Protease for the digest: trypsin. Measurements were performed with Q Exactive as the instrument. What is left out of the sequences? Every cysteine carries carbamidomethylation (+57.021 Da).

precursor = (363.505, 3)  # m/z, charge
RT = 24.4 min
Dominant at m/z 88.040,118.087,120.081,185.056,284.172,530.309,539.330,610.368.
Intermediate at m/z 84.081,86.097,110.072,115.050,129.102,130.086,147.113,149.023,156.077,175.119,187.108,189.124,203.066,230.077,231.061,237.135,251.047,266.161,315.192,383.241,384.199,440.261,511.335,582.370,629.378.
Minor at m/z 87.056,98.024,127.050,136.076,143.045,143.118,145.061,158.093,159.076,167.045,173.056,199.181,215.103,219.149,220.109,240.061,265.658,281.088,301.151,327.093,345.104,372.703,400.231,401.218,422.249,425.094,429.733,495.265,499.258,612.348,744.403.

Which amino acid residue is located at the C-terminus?
K (lysine).

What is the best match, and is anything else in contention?
1. DDGGDVFVHK: 0.99

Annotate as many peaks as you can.
147.113 is y1 | 284.172 is y2 | 383.241 is y3 | 530.309 is y4 | 265.658 is y4²⁺ | 629.378 is y5 | 315.192 is y5²⁺ | 744.403 is y6 | 372.703 is y6²⁺ | 401.218 is y7²⁺ | 231.061 is b2 | 345.104 is b4 | 129.102 is y1-H2O | 130.086 is y1-NH3 | 266.161 is y2-H2O | 612.348 is y5-NH3 | 327.093 is b4-H2O | 88.040 is a1 | 203.066 is a2 | 230.077 is DGG internal | 84.081 is immonium K-NH3 | 110.072 is immonium H | 120.081 is immonium F